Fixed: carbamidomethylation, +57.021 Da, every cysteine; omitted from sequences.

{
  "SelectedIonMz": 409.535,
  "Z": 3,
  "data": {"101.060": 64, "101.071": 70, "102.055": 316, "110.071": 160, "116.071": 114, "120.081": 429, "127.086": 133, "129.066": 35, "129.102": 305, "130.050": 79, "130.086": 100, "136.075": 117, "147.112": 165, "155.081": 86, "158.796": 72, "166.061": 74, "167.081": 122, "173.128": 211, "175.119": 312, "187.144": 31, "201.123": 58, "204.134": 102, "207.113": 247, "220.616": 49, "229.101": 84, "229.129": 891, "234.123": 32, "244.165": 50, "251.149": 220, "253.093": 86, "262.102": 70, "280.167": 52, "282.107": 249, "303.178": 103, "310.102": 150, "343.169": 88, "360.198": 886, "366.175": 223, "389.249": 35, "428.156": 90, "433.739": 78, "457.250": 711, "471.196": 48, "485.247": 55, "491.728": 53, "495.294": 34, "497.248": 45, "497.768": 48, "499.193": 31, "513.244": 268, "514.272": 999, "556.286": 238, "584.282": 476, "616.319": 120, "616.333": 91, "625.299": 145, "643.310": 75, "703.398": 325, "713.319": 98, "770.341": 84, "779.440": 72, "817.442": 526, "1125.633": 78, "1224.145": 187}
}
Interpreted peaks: immonium Q at 101.071, immonium E at 102.055, immonium H at 110.071, immonium F at 120.081, GP-CO internal at 127.086, GP internal at 155.081, y1+ at 175.119, y4-NH3++ at 220.616, y4++ at 229.129, b2+ at 251.149, HD internal at 253.093, y2+ at 303.178, y3-NH3+ at 343.169, y3+ at 360.198, b3+ at 366.175, y4+ at 457.250, HDFA internal at 471.196, a4+ at 485.247, y5-NH3+ at 497.248, b4+ at 513.244, y5+ at 514.272, a5+ at 556.286, b5+ at 584.282, y6-H2O+ at 625.299, y6+ at 643.310, b6+ at 713.319, b7+ at 770.341
What it could be:
#1 LHDFAEGPGQR (prob. 99%)
Modified residues: none
Molecular formula: C53H79N17O17
Theoretical neutral mass: 1225.5840 Da
Explained intensity: 63%
Bonds covered: 9 of 10
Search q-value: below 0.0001
Protein: Dedicator of cytokinesis protein 6 (DOCK6, Q96HP0)
Protein positions: 1179-1189
Order taken from the database: L1-H2

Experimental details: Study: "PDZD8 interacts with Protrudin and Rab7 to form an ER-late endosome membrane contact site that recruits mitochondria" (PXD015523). Sample species: Homo sapiens. The sample: strain: HCT116; material: cells; treatment: DSP crosslinking; extract: immunoprecipitation, on-bead tryptic digest. Digestion protease: trypsin. Note that the instrument was Q Exactive Plus. Processing: isotope clusters collapsed and converted to charge 1; other peaks left as measured.